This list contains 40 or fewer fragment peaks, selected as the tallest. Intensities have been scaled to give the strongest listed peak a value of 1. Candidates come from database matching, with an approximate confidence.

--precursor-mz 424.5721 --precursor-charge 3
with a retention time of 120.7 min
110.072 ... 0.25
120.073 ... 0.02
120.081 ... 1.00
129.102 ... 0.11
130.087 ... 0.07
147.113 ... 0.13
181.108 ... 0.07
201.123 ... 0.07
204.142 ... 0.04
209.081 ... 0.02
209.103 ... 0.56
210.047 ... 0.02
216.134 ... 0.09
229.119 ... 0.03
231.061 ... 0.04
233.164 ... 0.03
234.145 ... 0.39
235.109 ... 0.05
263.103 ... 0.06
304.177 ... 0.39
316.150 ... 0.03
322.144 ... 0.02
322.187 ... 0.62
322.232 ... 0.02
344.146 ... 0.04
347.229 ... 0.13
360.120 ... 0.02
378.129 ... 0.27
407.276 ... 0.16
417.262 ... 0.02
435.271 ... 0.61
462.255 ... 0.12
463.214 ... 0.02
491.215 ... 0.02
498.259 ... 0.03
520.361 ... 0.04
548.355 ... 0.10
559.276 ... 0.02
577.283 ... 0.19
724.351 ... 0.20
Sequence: HALIIFDDLSK (confidence 99%)
PTMs: none
Chemical formula: C59H94N14O17
Calculated monoisotopic mass: 1270.6921 Da
Error: +1.8 ppm
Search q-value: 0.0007
Precursor neutral mass: 1270.694 Da
Order taken from the database: H1-A2
Assignments: imm(F) = 120.081, b3 = 322.187, b4 = 435.271, b2 = 209.103, y2 = 234.145, b3-H2O = 304.177, int(FDD) = 378.129, imm(H) = 110.072, y6 = 724.351, y5 = 577.283, a4 = 407.276, y1 = 147.113, y3 = 347.229, y4 = 462.255, y1-H2O = 129.102, b5 = 548.355, y2-H2O = 216.134, int(LS) = 201.123, a2 = 181.108, y1-NH3 = 130.087, int(FD) = 263.103, int(FD-CO) = 235.109, int(DDL) = 344.146, int(DD) = 231.061, a5 = 520.361, int(DLS) = 316.150, int(DL) = 229.119, y5-H2O = 559.276, int(IFDD) = 491.215, b4-H2O = 417.262

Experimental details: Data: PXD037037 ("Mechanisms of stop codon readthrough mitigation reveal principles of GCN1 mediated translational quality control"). Organisms in this study: Caenorhabditis elegans and Homo sapiens. The sample was digested using trypsin. Precursors were fragmented using HCD; instrument: Q Exactive HF.